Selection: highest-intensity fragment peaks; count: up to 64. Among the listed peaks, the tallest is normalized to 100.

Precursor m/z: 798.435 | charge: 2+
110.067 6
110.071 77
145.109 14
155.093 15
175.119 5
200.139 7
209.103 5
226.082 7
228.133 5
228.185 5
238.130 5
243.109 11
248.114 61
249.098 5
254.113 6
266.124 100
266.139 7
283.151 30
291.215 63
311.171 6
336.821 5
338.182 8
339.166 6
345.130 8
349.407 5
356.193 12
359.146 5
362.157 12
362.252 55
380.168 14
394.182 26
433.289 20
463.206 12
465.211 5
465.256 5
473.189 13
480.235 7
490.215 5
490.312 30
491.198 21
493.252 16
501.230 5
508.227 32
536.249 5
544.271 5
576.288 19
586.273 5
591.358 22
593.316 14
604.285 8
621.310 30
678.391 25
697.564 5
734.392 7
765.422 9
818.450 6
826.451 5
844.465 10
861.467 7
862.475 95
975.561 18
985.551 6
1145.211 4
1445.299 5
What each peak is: [(291.215, "y1 +K(+144.10)"), (362.252, "y2 +A"), (433.289, "y3 +A"), (490.312, "y4 +G"), (591.358, "y5 +T"), (678.391, "y6 +S"), (765.422, "y7 +S"), (862.475, "y8 +P"), (975.561, "y9 +I"), (266.124, "b3 +GAH"), (394.182, "b4 +Q"), (508.227, "b5 +N"), (621.310, "b6 +I"), (734.392, "b7 +I"), (844.465, "y8-H2O"), (248.114, "b3-H2O"), (490.215, "b5-H2O"), (491.198, "b5-NH3"), (604.285, "b6-NH3"), (238.130, "a3"), (480.235, "a5"), (593.316, "a6"), (200.139, "internal NI-CO"), (209.103, "internal AH"), (228.133, "internal NI"), (243.109, "internal QN"), (356.193, "internal QNI"), (380.168, "internal HQN"), (493.252, "internal HQNI"), (501.230, "internal PSSTGA"), (110.071, "imm(H)"), (145.109, "tag ion")]
First choice: GAHQNIIPSSTGAAK(+144.10)
Conf.: confident, 99%
PTMs: an iTRAQ 4-plex tag on K15
Calculated mass: 1594.8549 Da
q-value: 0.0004
From protein: Glyceraldehyde-3-phosphate dehydrogenase, testis-specific (Gapdhs, Q64467)
Protein positions: 305-319
Measured neutral mass: 1594.855 Da
Order not fixed by the main ion series: G1-H3

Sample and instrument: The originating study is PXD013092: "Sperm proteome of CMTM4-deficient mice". The sample material stems from Mus musculus. The peptides come from proteins digested with trypsin. Measurements were performed with Q Exactive as the instrument.